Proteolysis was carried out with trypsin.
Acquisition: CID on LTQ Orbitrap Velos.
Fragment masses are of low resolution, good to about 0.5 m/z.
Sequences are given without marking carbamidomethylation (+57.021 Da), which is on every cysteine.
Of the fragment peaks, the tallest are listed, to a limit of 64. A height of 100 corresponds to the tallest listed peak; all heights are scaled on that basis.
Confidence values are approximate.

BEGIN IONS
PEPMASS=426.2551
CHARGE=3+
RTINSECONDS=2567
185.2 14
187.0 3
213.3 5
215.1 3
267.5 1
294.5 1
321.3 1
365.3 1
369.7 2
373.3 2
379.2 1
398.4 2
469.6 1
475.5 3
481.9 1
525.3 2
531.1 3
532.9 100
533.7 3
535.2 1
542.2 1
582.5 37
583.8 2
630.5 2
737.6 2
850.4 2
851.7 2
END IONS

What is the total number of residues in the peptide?
Residues: 11.

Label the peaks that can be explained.
850.4 is y7, 532.9 is y9++, 582.5 is y10++, 213.3 is b2, 185.2 is a2

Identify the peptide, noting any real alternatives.
IVDVIGEKIYK
Estimated confidence: 0.99

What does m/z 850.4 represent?
The signal at m/z 850.4 corresponds to y7, namely the last 7 residues (IGEKIYK), charge 1+.

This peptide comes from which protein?
cAMP-dependent protein kinase type II-alpha regulatory subunit (PRKAR2A, C1PIG4), residues 270 to 280 (shared; other genes: 1).

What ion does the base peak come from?
At m/z 532.9 the ion is y9++, which denotes the last 9 residues (DVIGEKIYK), charge 2+.

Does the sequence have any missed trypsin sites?
1, C-terminal to K8.